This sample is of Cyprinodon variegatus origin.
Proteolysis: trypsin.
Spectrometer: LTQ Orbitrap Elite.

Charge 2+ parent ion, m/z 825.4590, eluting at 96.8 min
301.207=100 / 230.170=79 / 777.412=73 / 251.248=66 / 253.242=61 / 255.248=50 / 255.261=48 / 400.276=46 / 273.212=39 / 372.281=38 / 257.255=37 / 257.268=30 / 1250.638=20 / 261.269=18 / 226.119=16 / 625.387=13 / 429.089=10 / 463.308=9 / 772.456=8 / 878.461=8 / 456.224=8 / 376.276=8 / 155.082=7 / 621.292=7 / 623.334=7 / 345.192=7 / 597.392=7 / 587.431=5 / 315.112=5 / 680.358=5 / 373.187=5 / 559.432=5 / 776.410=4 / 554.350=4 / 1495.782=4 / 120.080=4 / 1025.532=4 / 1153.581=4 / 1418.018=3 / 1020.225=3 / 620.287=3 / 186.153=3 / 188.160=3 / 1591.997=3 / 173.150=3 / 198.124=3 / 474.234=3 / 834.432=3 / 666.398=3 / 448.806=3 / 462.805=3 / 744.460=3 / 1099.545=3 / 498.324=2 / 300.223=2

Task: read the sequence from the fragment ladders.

Precursor at m/z 825.4590 and 2+, hence neutral mass 1648.903 Da.

y ladder from the C-terminus, baseline water + proton = 19.018:
y1 376.276: +357.258 = K(+229.16)
y2 463.308: +87.032 = S
y3 623.334: +160.026 = C(+57.02)
y4 680.358: +57.024 = G
y5 777.412: +97.054 = P
y6 878.461: +101.049 = T
y7 1025.532: +147.071 = F
y 1153.581: +128.049 = a gap (could be Q, or A + G, in either order)
y 1250.638: +97.057 = P
Spacing between the final y ion and MH+: 399.27 = a gap (could be A + V, or G + L/I, after taking off the terminal +229.16, in either order)

Beginning at a proton (1.007), read the b ions from the N-terminus:
b1 301.207: +300.200 = A with the terminal +229.16
b2 400.276: +99.069 = V
b4 554.350: +154.074 = a gap (could be G + P, in either order)
b5 625.387: +71.037 = A
b6 772.456: +147.069 = F

b 554.350 plus y 1153.581 differs from the neutral mass plus two protons by 57.01 = G

The peptide assignment is (tmt)-AVPGAFTPGC(cam)SK(tmt), for which the calculated mass is 1648.901 Da.

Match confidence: firm
Fragment annotation: 376.276 = y1 | 463.308 = y2 | 623.334 = y3 | 680.358 = y4 | 777.412 = y5 | 878.461 = y6 | 1025.532 = y7 | 1153.581 = y9 | 1250.638 = y10 | 301.207 = b1 | 400.276 = b2 | 554.350 = b4 | 625.387 = b5 | 772.456 = b6 | 273.212 = a1 | 372.281 = a2 | 597.392 = a5 | 744.460 = a6 | 155.082 = int PG | 226.119 = int PGA | 315.112 = int PGC(cam) | 373.187 = int PGAF | 474.234 = int PGAFT | 120.080 = imm(F) | 230.170 = tag ion